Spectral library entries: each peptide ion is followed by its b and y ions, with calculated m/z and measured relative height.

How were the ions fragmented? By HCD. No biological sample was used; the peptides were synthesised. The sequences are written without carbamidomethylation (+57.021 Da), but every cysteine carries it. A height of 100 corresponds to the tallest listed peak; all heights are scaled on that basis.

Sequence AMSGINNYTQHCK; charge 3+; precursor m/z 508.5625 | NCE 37
147.1128 12 y1+
203.0849 36 b2+
290.1169 11 b3+
307.1435 92 y2+
418.6896 6 y6++
444.2024 95 y3+
475.7111 10 y7++
532.7325 23 y8++
572.2609 20 y4+
609.2720 5 b11++
617.7853 9 y10++
661.3013 7 y11++
673.3086 100 y5+
836.3719 55 y6+
950.4149 33 y7+
1064.4578 54 y8+

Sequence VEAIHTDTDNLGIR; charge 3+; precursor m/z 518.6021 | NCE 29
175.1190 10 y1+
229.1183 48 b2+
229.6579 2 y4++
275.6528 2 b5++
286.6794 1 y5++
288.2030 4 y2+
300.1554 6 b3+
326.1767 1 b6++
345.2245 58 y3+
383.6901 3 b7++
394.7167 1 y7++
434.2140 2 b8++
452.2302 1 y8++
458.3085 16 y4+
491.7274 3 b9++
548.7489 4 b10++
550.2984 3 b5+
571.2834 90 y10++
572.3515 22 y5+
605.2910 1 b11++
627.8255 14 y11++
651.3461 1 b6+
663.3441 100 y12++
687.3784 10 y6+
727.8654 97 y13++
766.3730 2 b7+
788.4261 12 y7+
867.4207 2 b8+
903.4531 17 y8+
982.4476 7 b9+
1004.5007 33 y9+
1096.4906 10 b10+
1141.5596 6 y10+

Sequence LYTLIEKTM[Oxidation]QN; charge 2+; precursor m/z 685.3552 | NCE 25
133.0608 10 y1+
261.1194 14 y2+
277.1547 77 b2+
378.2024 73 b3+
408.1548 8 y3+
440.2157 9 y7++
491.2864 35 b4+
496.7577 3 y8++
509.2024 11 y4+
547.2816 17 y9++
555.2992 3 b9++
604.3705 16 b5+
619.3285 7 b10++
628.8132 6 y10++
637.2974 32 y5+
733.4131 6 b6+
766.3400 100 y6+
879.4241 92 y7+
962.5557 5 b8+
992.5081 36 y8+
1093.5558 64 y9+
1109.5911 9 b9+
1237.6497 3 b10+
1256.6191 3 y10+

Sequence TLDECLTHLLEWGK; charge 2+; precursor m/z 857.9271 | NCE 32
147.1128 45 y1+
204.1343 94 y2+
215.1390 52 b2+
330.1660 38 b3+
390.2136 100 y3+
459.2086 14 b4+
519.2562 37 y4+
619.2392 10 b5+
628.8264 21 y10++
632.3402 45 y5+
693.3477 28 y11++
745.4243 36 y6+
750.8612 66 y12++
807.4033 20 y13++
833.3710 7 b7+
882.4832 52 y7+
970.4299 30 b8+
983.5309 62 y8+
1083.5139 41 b9+
1096.6150 36 y9+
1196.5980 43 b10+
1256.6456 31 y10+
1325.6406 47 b11+
1385.6882 22 y11+
1500.7151 61 y12+
1511.7198 11 b12+

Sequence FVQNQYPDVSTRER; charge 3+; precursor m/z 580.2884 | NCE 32
175.1190 21 y1+
247.1441 22 b2+
304.1616 2 y2+
374.2090 39 y6++
375.2027 10 b3+
480.2489 75 y8++
489.2456 5 b4+
561.7805 52 y9++
617.3042 16 b5+
625.8098 29 y10++
682.8313 79 y11++
746.8606 100 y12++
796.3948 14 y13++
959.4905 9 y8+